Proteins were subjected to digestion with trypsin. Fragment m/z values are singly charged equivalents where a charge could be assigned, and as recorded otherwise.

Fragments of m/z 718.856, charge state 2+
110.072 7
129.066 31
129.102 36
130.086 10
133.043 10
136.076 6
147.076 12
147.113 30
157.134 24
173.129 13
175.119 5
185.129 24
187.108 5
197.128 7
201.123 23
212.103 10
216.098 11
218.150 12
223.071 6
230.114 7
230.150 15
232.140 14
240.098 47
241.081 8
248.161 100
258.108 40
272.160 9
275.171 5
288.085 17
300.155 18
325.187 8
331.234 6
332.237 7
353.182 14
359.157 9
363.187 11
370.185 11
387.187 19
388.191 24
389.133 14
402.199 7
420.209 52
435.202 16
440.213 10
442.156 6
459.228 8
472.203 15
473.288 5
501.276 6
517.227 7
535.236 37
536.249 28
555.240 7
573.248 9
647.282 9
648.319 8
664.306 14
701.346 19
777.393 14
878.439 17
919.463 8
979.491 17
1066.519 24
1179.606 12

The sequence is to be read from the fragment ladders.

Precursor at m/z 718.856 and 2+, hence neutral mass 1435.697 Da.

y series, C-terminal residue first, counted from water plus a proton (19.018):
y1 147.113: +128.095 = K
y2 275.171: +128.058 = Q
y3 435.202: +160.031 = C(+57.02)
y4 536.249: +101.047 = T
y5 664.306: +128.057 = Q
y6 777.393: +113.087 = L/I
y7 878.439: +101.046 = T
y8 979.491: +101.052 = T
y9 1066.519: +87.028 = S
y10 1179.606: +113.087 = L/I
Whole peptide (MH+) minus the last y ion: 257.10 = a gap consistent with A + W, or C(+57.02) + P, or E + Q

Result: <gap 257.10>LSTTLQTC(cam)QK, incomplete where a mass is shown. L stands for leucine or isoleucine, which have the same mass.

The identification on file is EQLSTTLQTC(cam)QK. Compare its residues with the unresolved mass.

EQ weighs 257.101, for the gap of 257.10.
The whole peptide comes to 1435.698 Da, against 1435.697 measured.

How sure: 99%
Fragment ions:
240.098 → b(2)-H2O
258.108 → b(2)
129.102 → y(1)-H2O
147.113 → y(1)
536.249 → y(4)
1066.519 → y(9)
979.491 → y(8)
878.439 → y(7)
435.202 → y(3)
664.306 → y(5)
777.393 → y(6)
353.182 → b(3)-H2O
1179.606 → y(10)
133.043 → imm(C(cam))
130.086 → y(1)-NH3
440.213 → b(4)-H2O
647.282 → y(5)-NH3
241.081 → b(2)-NH3
230.114 → a(2)
275.171 → y(2)